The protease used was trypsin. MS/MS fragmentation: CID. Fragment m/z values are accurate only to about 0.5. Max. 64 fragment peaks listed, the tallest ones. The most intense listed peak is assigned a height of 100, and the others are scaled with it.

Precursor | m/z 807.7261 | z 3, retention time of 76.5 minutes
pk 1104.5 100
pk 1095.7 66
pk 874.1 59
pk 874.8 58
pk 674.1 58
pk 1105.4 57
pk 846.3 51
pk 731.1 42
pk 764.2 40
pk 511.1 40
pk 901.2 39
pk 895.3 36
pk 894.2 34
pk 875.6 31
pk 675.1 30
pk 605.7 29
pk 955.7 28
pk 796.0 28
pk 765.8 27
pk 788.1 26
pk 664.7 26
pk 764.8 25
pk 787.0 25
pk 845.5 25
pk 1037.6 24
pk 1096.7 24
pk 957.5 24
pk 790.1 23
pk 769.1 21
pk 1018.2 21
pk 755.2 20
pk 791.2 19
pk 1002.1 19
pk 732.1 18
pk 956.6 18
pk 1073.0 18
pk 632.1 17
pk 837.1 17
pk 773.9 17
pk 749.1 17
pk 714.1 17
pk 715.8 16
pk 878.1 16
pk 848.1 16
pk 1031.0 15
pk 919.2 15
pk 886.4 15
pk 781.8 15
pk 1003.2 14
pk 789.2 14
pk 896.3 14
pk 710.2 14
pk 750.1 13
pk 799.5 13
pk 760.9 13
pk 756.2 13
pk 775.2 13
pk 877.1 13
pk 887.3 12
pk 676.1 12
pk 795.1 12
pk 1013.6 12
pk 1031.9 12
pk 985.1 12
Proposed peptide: NVFGDVVYPEVEATNLYYGGSK, probability 99%
PTMs: none; Molecular formula: C111H161N25O36; Theoretical neutral mass: 2420.1536 Da; Intensity explained: 45%; Bond coverage: 12 of 21; Precursor neutral mass: 2420.156 Da; Order taken from the database: N1-V2, G4-V6, E10-A13, G19-K22
Matched peaks: 511.1 y5; 632.1 b6; 674.1 y6; 675.1 y6 isotope; 710.2 b13++; 715.8 y13++; 731.1 b7; 732.1 b7 isotope; 760.9 b14++; 764.2 y14++; 787.0 y7; 846.3 y15++; 874.1 b16++; 877.1 b8-NH3; 894.2 b8; 895.3 y16++; 901.2 y8; 955.7 b17++; 1002.1 y9 or y18++; 1031.0 y19++; 1037.6 b18++; 1104.5 y20++